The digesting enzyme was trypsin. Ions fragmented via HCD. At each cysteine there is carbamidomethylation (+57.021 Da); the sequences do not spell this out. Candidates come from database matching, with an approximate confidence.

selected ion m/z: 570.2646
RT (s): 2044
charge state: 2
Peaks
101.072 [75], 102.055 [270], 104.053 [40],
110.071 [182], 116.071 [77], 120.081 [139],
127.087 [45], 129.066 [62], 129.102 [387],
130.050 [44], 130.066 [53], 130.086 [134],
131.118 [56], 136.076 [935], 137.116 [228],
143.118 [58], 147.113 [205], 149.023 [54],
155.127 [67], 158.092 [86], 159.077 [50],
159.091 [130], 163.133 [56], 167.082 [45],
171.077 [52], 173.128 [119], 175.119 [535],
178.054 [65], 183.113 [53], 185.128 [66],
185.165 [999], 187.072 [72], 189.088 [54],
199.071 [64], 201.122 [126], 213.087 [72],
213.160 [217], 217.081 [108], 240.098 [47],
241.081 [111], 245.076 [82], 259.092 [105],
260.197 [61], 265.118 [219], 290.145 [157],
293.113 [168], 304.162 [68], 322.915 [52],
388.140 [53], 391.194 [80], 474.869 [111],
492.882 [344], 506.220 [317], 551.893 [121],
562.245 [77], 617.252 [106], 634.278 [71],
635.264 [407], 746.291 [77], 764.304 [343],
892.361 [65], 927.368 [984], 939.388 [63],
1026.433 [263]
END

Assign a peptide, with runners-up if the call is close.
{"LVYEESEDR": "99%"}

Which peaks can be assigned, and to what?
ion	m/z
a2	185.165
y7	927.368
Imm-Y	136.076
y1	175.119
y5	635.264
y6	764.304
y4	506.220
Imm-E	102.055
y8	1026.433
YE-CO internal	265.118
b2	213.160
YE internal	293.113
y2	290.145
EE-H2O internal	241.081
ES internal	217.081
y5-H2O	617.252
EE internal	259.092
y1-NH3	158.092
ED internal	245.076
y6-H2O	746.291
ES-H2O internal	199.071
ES-CO internal	189.088

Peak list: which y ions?
y1, y2, y4, y5, y6, y7 and y8.

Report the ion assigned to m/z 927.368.
m/z 927.368 is labelled y7, which refers to the last 7 residues (YEESEDR), charge 1+.

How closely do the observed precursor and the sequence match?
The error is +0.4 ppm, given a calculated m/z of 570.2644.

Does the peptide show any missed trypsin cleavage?
No missed sites.